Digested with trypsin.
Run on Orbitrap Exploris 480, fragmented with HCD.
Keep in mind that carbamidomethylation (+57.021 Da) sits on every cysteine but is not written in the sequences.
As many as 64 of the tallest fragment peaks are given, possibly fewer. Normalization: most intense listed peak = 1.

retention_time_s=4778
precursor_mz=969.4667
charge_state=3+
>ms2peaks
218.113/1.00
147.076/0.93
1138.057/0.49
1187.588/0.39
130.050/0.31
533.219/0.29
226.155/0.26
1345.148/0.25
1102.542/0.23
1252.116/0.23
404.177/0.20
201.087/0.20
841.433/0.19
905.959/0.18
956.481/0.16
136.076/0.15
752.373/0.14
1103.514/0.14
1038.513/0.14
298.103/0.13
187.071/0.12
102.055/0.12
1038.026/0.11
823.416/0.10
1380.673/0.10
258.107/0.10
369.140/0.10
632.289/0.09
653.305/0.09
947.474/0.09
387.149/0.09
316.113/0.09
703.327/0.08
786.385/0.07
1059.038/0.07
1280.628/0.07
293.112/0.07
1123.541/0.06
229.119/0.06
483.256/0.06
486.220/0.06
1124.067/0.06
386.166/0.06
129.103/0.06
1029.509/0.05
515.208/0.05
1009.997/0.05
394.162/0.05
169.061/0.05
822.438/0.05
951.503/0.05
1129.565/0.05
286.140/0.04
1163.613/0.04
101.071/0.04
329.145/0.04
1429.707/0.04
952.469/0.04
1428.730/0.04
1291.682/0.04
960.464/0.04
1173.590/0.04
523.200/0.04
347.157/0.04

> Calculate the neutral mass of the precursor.
2905.378 Da, i.e. (m/z − 1.00728) × 3.

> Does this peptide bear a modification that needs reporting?
No, nothing to report.

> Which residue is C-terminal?
Glutamine, written Q.

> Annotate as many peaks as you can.
a2 at 101.071, Imm-E at 102.055, y1-NH3 at 130.050, Imm-Y at 136.076, y1 at 147.076, int. GE-H2O at 169.061, int. GE at 187.071, y2-NH3 at 201.087, y2 at 218.113, int. PK at 226.155, int. VE at 229.119, b3 at 258.107, int. VEG at 286.140, int. YE at 293.112, int. EGE-H2O at 298.103, int. EGE at 316.113, y3-H2O at 329.145, y3 at 347.157, y4-H2O at 386.166, y4-NH3 at 387.149, int. ETY at 394.162, y4 at 404.177, b5 at 483.256, y5-H2O at 515.208, y5 at 533.219, y6 at 632.289, y7 at 703.327, b8 at 822.438, b18^2 at 841.433, b19^2 at 905.959, b20-H2O^2 at 947.474, b20^2 at 956.481, b21-NH3^2 at 1029.509, b21^2 at 1038.026, b22^2 at 1102.542, b23^2 at 1138.057, b13 at 1163.613, b24^2 at 1187.588, b25^2 at 1252.116, b26^2 at 1280.628, b14 at 1291.682, b27^2 at 1345.148, b28^2 at 1380.673, b15 at 1428.730

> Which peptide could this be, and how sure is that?
AGEPKPEIGAAAAQHGPVETYEAVEGEAQ 99%

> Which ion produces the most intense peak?
m/z 218.113, ion y2, the last 2 residues (AQ), charge 1+.

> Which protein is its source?
Sarcosine oxidase delta subunit (soxD1, Q1MBS0, Rhizobium johnstonii), residues 85 to 113; the same sequence is also encoded elsewhere (other genes: 4).

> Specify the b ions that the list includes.
b3, b5, b8, b13, b14, b15, b18, b19, b20, b21, b22, b23, b24, b25, b26, b27 and b28.

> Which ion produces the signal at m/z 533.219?
It is y5 at m/z 533.219: the last 5 residues (EGEAQ), charge 1+.